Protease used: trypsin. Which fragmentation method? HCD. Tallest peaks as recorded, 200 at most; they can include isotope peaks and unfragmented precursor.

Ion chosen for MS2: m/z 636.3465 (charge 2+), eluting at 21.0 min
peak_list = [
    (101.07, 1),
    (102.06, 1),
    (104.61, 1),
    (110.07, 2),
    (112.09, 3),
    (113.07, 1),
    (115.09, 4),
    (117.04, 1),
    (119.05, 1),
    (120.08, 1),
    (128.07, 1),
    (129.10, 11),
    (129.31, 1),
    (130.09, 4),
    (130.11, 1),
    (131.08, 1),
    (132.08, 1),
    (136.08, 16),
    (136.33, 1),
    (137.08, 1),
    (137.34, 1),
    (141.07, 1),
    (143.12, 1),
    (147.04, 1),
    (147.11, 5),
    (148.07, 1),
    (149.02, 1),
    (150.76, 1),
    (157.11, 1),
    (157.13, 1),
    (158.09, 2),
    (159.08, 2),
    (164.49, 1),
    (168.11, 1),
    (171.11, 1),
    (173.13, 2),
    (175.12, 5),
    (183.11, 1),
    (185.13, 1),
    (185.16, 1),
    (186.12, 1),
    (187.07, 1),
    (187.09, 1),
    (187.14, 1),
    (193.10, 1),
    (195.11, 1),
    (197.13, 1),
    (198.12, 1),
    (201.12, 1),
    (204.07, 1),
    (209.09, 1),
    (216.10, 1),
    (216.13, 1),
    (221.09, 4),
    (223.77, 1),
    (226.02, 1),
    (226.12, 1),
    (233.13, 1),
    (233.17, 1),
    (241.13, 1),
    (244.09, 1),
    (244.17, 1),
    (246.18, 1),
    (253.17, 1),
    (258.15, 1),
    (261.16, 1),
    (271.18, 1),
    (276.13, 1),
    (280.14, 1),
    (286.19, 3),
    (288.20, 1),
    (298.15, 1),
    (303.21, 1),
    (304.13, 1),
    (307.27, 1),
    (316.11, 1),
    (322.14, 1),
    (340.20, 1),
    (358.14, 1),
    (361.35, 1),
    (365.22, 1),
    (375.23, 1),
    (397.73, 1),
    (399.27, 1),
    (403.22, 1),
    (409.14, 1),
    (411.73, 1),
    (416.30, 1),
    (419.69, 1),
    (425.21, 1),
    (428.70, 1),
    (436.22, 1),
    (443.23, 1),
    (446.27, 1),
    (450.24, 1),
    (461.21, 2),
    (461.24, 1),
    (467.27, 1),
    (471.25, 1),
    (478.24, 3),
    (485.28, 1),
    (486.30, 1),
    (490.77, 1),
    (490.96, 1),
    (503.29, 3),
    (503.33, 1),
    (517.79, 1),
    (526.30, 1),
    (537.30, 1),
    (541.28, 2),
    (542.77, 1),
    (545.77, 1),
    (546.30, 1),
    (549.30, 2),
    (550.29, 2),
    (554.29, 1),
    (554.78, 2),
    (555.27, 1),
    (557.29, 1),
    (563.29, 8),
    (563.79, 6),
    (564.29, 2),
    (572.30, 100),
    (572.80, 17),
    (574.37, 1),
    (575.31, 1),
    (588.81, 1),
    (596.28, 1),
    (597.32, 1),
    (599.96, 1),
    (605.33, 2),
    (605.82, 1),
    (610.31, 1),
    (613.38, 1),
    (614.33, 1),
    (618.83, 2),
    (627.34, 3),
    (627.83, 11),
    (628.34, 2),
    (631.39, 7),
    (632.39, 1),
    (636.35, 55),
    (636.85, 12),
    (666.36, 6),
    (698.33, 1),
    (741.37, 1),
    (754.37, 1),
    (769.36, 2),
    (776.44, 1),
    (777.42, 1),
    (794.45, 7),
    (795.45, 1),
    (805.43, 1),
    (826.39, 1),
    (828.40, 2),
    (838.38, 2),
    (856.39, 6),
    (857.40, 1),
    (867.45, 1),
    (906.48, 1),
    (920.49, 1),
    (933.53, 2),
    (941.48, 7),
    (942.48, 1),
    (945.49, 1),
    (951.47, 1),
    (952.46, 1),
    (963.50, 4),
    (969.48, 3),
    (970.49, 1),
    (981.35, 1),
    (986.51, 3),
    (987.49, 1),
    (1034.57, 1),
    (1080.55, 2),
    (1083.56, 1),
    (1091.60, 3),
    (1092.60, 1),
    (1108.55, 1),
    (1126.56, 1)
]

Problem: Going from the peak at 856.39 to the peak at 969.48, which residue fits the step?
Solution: They sit 113.09 apart, and that matches leucine or isoleucine (L/I) (residue mass 113.08).

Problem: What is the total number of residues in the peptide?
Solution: Its length is 11 residues.

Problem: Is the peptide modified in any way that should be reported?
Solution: Modifications to report: none.

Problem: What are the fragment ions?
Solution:
147.11: y1 +K
303.21: y2 +R
416.30: y3 +L
503.33: y4 +S
574.37: y5 +A
631.39: y6 +G
794.45: y7 +Y
397.73: y7²⁺
526.30: y9²⁺ +TR
221.09: b2 +YG
322.14: b3 +T
478.24: b4 +R
698.33: b6 +YG
769.36: b7 +A
856.39: b8 +S
428.70: b8²⁺
969.48: b9 +L
563.29: b10²⁺ +R
129.10: y1-H2O
130.09: y1-NH3
286.19: y2-NH3
399.27: y3-NH3
486.30: y4-NH3
613.38: y6-H2O
776.44: y7-H2O
777.42: y7-NH3
933.53: y8-NH3
467.27: y8-NH3²⁺
1034.57: y9-NH3
517.79: y9-NH3²⁺
1091.60: y10-NH3
546.30: y10-NH3²⁺
304.13: b3-H2O
461.21: b4-NH3
838.38: b8-H2O
419.69: b8-H2O²⁺
951.47: b9-H2O
952.46: b9-NH3
1108.55: b10-NH3
554.29: b10-H2O²⁺
554.78: b10-NH3²⁺
193.10: a2
450.24: a4
741.37: a7
828.40: a8
941.48: a9
627.34: prec-H2O²⁺
627.83: prec-NH3²⁺
636.35: prec²⁺
216.10: int GAS
112.09: imm(R-NH3)
136.08: imm(Y)
130.11: y1-H2O+i
137.08: imm(Y)+i
628.34: prec-NH3²⁺+i
632.39: y6+i
636.85: prec²⁺+i
795.45: y7+i
857.40: b8+i
942.48: a9+i
970.49: b9+i
1092.60: y10-NH3+i

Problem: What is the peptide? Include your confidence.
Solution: YGTRYGASLRK
Confidence: 99%

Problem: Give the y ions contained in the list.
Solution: y1, y2, y3, y4, y5, y6, y7 and y9.

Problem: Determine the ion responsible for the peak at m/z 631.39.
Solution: m/z 631.39 corresponds to y6, i.e. the last 6 residues (GASLRK), charge 1+.

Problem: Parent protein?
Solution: Large ribosomal subunit protein eL43 (Rpl37a, P61514), residues 14 to 24.

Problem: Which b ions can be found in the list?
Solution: b2, b3, b4, b6, b7, b8, b9 and b10.